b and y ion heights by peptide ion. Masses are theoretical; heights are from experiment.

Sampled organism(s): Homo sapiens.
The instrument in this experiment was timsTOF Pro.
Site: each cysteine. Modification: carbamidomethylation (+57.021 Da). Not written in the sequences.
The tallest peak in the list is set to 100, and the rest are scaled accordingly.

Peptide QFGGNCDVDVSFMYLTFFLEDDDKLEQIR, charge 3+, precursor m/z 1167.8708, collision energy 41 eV
276.134,68 [b2]
390.177,25 [b4]
416.262,43 [y3]
504.220,76 [b5]
508.772,86 [y8++]
545.304,42 [y4]
630.807,48 [y10++]
664.251,15 [b6]
687.349,45 [y11++]
760.883,52 [y12++]
779.278,31 [b7]
786.483,12 [y6]
834.417,55 [y13++]
884.941,42 [y14++]
941.483,68 [y15++]
1016.537,78 [y8]
1092.442,25 [b10]
1205.585,30 [y19++]
1312.633,26 [y21++]
1362.167,100 [y22++]
1373.691,45 [y11]
1499.696,12 [y24++]

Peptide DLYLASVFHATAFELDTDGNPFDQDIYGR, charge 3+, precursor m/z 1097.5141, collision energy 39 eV
232.140,100 [y2]
312.161,42 [y5++]
392.182,30 [b3]
395.204,56 [y3]
505.266,46 [b4]
508.288,65 [y4]
555.764,92 [y9++]
576.303,33 [b5]
612.786,34 [y10++]
623.315,49 [y5]
641.297,37 [y11++]
645.330,15 [b12++]
718.864,77 [b13++]
749.334,18 [y13++]
751.373,41 [y6]
783.385,47 [b14++]
839.927,38 [b15++]
866.400,16 [y7]
897.441,16 [b16++]
909.472,15 [b8]
927.911,30 [y16++]
947.965,27 [b17++]
1005.478,28 [b18++]
1013.469,20 [y8]
1033.989,30 [b19++]
1036.963,30 [y18++]
1046.531,23 [b9]
1091.010,40 [b20++]
1110.521,46 [y9]
1117.568,7 [b10]
1123.006,47 [y20++]
1281.586,32 [y11]
1289.652,27 [b12]
1358.120,13 [y24++]
1396.613,39 [y12]
1448.669,23 [b26++]
1450.180,30 [y26++]
1497.661,7 [y13]
1530.201,6 [b27++]

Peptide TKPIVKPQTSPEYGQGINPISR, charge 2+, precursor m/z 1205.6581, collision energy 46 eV
230.150,64 [b2]
539.355,66 [b5]
586.331,26 [y5]
667.450,42 [b6]
764.503,43 [b7]
941.516,53 [y9]
1104.580,21 [y10]
1233.622,19 [y11]
1330.675,51 [y12]
1417.707,100 [y13]
1518.755,70 [y14]

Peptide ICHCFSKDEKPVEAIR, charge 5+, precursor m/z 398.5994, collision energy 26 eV
288.203,55 [y2]
342.706,100 [y6++]
359.240,78 [y3]
406.753,17 [y7++]
411.181,17 [b3]
471.274,24 [y8++]
488.283,85 [y4]
587.351,53 [y5]
589.242,36 [b9++]
684.404,38 [y6]
751.350,15 [b12++]
805.312,9 [b6]
812.499,7 [y7]
1056.568,6 [y9]
1305.571,6 [b10]

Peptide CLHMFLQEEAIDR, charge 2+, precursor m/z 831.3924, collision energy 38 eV
274.122,21 [b2]
290.146,40 [y2]
403.230,9 [y3]
411.181,100 [b3]
474.267,25 [y4]
542.221,34 [b4]
603.310,28 [y5]
689.290,34 [b5]
732.352,38 [y6]
802.374,15 [b6]
860.411,46 [y7]
973.495,27 [y8]
1059.475,28 [b8]
1120.563,35 [y9]
1251.604,29 [y10]

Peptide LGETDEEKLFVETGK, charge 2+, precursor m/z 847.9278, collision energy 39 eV
204.134,57 [y2]
305.182,62 [y3]
401.203,26 [b4]
434.225,100 [y4]
516.230,48 [b5]
533.293,25 [y5]
645.273,46 [b6]
680.361,57 [y6]
774.315,15 [b7]
793.445,22 [y7]
902.410,54 [b8]
921.540,32 [y8]
1050.583,23 [y9]
1179.626,13 [y10]
1390.674,11 [b12]
1395.700,71 [y12]

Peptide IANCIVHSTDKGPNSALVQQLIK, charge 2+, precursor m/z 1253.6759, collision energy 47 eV
459.202,100 [b4]
501.340,54 [y4]
572.286,20 [b5]
629.398,80 [y5]
671.354,54 [b6]
808.413,64 [b7]
1111.520,22 [b10]
1395.832,76 [y13]

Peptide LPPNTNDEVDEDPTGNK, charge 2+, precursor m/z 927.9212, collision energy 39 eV
422.240,44 [b4]
516.278,100 [y5]
523.287,53 [b5]
631.305,72 [y6]
637.330,43 [b6]
760.347,32 [y7]
875.374,25 [y8]
881.400,52 [b8]
980.468,44 [b9]
1095.495,61 [b10]
1644.698,52 [y15]

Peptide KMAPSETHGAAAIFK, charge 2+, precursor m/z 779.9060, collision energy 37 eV
260.143,12 [b2]
294.181,100 [y2]
331.180,55 [b3]
407.265,13 [y3]
478.302,60 [y4]
515.265,12 [b5]
644.307,41 [b6]
677.398,64 [y7]
745.355,52 [b7]
814.457,27 [y8]
882.414,25 [b8]
915.505,52 [y9]
1010.472,12 [b10]
1081.510,13 [b11]
1131.579,55 [y11]
1152.547,12 [b12]
1228.632,69 [y12]
1265.631,27 [b13]
1430.710,64 [y14]

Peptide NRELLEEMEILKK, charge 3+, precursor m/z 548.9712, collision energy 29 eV
257.143,75 [b4++]
388.292,21 [y3]
400.194,54 [b3]
501.376,65 [y4]
513.278,78 [b4]
626.362,70 [b5]
630.419,21 [y5]
755.405,100 [b6]
761.459,12 [y6]
884.447,46 [b7]
890.502,43 [y7]
1019.544,27 [y8]

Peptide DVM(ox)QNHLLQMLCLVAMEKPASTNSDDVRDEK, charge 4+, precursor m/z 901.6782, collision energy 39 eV
276.155,49 [y2]
362.138,10 [b3]
427.695,65 [b7++]
484.237,52 [b8++]
547.283,48 [y4]
548.266,39 [b9++]
613.786,67 [b10++]
646.352,40 [y5]
670.328,42 [b11++]
717.329,36 [y13++]
741.298,36 [b6]
750.344,47 [b12++]
781.376,100 [y14++]
806.886,51 [b13++]
845.898,33 [y15++]
854.383,25 [b7]
891.939,39 [b15++]
911.418,34 [y16++]
946.936,68 [y17++]
963.438,12 [y8]
996.471,43 [y18++]
1053.013,47 [y19++]
1077.481,23 [y9]
1095.525,9 [b9]
1133.028,30 [y20++]
1134.554,40 [b19++]
1189.570,25 [y21++]
1226.566,44 [b10]
1255.090,10 [y22++]
1612.764,11 [b13]